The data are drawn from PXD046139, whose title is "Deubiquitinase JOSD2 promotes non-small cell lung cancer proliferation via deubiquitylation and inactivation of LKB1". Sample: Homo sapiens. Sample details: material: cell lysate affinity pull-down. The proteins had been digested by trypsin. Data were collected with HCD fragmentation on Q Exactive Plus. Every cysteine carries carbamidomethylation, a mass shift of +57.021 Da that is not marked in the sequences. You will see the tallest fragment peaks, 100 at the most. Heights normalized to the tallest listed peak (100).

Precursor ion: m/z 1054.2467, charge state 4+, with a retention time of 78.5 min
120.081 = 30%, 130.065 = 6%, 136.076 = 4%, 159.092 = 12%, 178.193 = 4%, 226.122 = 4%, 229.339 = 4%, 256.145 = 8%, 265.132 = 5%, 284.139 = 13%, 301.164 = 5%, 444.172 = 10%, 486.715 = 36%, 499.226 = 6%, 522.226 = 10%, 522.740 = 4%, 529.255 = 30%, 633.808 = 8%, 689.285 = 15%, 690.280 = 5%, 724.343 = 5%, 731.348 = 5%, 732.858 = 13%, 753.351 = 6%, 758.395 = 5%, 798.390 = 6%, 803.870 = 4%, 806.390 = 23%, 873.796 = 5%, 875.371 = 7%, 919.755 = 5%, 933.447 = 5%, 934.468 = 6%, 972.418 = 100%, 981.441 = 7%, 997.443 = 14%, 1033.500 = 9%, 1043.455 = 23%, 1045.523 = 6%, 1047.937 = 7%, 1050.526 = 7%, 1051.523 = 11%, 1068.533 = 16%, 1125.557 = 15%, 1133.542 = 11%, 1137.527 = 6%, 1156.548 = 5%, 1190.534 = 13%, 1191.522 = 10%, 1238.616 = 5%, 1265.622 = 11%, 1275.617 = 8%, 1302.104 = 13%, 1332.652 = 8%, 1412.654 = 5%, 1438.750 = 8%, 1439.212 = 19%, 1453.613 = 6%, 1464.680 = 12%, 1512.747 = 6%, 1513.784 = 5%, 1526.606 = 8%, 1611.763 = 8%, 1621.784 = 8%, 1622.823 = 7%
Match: ESVNSHVTTLGPQNFPAN[Deamidated]DKEPWLVDFFAPWCPPCR, 35% / ESVNSHVTTLGPQNFPANDKEPWLVDFFAPWCPPCR with an M+1 precursor, 5%
Neutral mass: 4212.958 Da
Peak labels under the best match:
y(7): 972.418
y(7)²⁺: 486.715
y(4): 529.255
imm F: 120.081
b(15)²⁺: 806.390
y(8): 1043.455
b(26)²⁺: 1439.212
b(10): 1068.533
y(5): 689.285
b(11): 1125.557
b(14)²⁺: 732.858
int. PW: 284.139
y(9): 1190.534
y(21)²⁺: 1302.104
imm W: 159.092
b(14): 1464.680
b(10)-NH3: 1051.523
y(8)²⁺: 522.226
int. PWC: 444.172
b(15): 1611.763
b(23)²⁺: 1275.617
b(29)²⁺: 1621.784
b(13)-H2O: 1332.652
int. PW-CO: 256.145
b(10)-H2O: 1050.526
y(6): 875.371
b(7): 753.351
b(27)²⁺: 1512.747
b(14)-NH3²⁺: 724.343
y(4)²⁺: 265.132